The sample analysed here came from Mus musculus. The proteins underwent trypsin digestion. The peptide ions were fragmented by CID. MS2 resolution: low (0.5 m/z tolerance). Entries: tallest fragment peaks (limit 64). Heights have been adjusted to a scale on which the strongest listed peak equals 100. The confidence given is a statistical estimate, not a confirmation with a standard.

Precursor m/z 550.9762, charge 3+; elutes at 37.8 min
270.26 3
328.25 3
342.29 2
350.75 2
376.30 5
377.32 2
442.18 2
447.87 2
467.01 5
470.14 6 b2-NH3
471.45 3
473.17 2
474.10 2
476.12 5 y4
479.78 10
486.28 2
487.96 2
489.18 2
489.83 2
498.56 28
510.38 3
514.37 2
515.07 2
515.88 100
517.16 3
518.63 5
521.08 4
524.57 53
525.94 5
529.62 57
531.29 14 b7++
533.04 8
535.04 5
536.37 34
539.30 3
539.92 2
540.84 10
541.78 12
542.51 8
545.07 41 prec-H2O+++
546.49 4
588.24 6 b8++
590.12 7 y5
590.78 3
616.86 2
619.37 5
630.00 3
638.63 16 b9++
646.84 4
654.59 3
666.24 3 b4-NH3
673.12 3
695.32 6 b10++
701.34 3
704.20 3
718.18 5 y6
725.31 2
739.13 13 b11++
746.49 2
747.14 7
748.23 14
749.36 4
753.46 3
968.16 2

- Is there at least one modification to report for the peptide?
  Yes. What should be reported: a TMT 6/10/11-plex tag on the N-terminus.

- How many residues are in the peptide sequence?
  12 residues long.

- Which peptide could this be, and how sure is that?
  1) [TMT6plex]-RTPVSYQNTISR, probability 0.99

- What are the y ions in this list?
  y4, y5 and y6.

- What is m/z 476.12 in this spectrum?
  The m/z 476.12 peak is y4, meaning the last 4 residues (TISR), charge 1+.

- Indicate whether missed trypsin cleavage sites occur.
  1 left uncut: after R1.